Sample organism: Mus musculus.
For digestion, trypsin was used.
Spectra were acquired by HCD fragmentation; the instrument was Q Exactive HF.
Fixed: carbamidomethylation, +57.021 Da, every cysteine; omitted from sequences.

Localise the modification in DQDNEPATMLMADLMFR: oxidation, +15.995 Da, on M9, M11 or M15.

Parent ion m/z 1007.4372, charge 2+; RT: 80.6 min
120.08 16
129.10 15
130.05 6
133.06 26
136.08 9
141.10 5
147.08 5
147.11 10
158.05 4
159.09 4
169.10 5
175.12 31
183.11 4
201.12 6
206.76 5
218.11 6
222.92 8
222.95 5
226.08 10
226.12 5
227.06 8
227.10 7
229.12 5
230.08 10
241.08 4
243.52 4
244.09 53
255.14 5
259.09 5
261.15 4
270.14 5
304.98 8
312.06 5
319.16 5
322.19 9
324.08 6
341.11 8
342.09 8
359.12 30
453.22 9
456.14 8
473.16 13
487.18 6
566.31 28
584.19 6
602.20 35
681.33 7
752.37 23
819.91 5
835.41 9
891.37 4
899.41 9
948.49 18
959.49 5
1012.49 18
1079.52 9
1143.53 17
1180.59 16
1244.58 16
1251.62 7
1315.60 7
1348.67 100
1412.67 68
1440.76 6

Result: site M11, DQDNEPATMLM[Oxidation]ADLMFR. A modification at M11 accounts for y7 at 899.41 and y8 at 1012.49, whereas one at M9 does not. M11 fits y3 at 453.22, y4 at 566.31 and y6 at 752.37; the alternative, M15, fails to.

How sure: 99%
Fragment annotation: 1348.67 y12-CH4SO, 1412.67 y12, 244.09 b2, 602.20 b5, 175.12 y1, 359.12 b3, 566.31 y4, 752.37 y6, 948.49 y8-CH4SO, 1012.49 y8, 1143.53 y9, 1244.58 y10, 120.08 immonium F, 473.16 b4, 230.08 DN internal, 226.08 b2-H2O, 322.19 y2, 899.41 y7, 835.41 y7-CH4SO, 453.22 y3, 456.14 b4-NH3, 342.09 b3-NH3, 227.06 b2-NH3, 341.11 b3-H2O, 1315.60 y11, 1251.62 y11-CH4SO, 681.33 y5, 227.10 EP internal, 584.19 b5-H2O, 487.18 QDNE internal, 201.12 DL-CO internal, 141.10 PA-CO internal, 270.14 PAT internal, 229.12 DL internal, 169.10 PA internal